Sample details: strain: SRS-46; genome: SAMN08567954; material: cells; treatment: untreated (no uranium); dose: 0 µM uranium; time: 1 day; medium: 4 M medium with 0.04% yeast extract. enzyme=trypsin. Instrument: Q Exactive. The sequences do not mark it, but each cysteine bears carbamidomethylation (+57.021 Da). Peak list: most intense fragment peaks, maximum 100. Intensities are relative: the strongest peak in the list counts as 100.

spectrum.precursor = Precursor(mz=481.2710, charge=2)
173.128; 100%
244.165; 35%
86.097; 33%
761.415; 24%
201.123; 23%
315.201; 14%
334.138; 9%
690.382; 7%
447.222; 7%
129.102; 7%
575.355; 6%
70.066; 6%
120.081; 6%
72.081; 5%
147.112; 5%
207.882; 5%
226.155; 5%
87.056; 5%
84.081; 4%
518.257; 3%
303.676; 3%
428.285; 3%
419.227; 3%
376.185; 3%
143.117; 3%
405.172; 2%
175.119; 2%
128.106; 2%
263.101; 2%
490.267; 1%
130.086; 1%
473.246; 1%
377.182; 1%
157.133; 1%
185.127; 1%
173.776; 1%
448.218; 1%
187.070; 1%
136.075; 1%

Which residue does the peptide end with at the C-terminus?
It is lysine (K).

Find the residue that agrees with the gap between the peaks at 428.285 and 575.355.
The gap amounts to 147.070; the matching residue is phenylalanine (F) at residue mass 147.068.

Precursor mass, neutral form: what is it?
That works out to 960.527 Da: (m/z − 1.00728) × 2.

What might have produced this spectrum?
SLADFIAPK - 99%

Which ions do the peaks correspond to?
70.066	imm. P
84.081	imm. K-NH3
86.097	imm. L/I
120.081	imm. F
129.102	y(1)-H2O
130.086	y(1)-NH3
147.112	y(1)
157.133	internal LA-CO
173.128	a(2)
185.127	internal LA
187.070	internal AD
201.123	b(2)
226.155	y(2)-H2O
244.165	y(2)
263.101	internal DF
315.201	y(3)
334.138	internal ADF
376.185	internal DFI
428.285	y(4)
447.222	internal LADF
575.355	y(5)
690.382	y(6)
761.415	y(7)

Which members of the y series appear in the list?
y1, y2, y3, y4, y5, y6 and y7.

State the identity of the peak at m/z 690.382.
The annotation at m/z 690.382 is y(6), which stands for the last 6 residues (DFIAPK), charge 1+.

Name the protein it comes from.
Methionine synthase (metH_2, A0AAE8T4S8, Burkholderia cepacia), residues 726 to 734 (other genes whose proteins hold it: 20).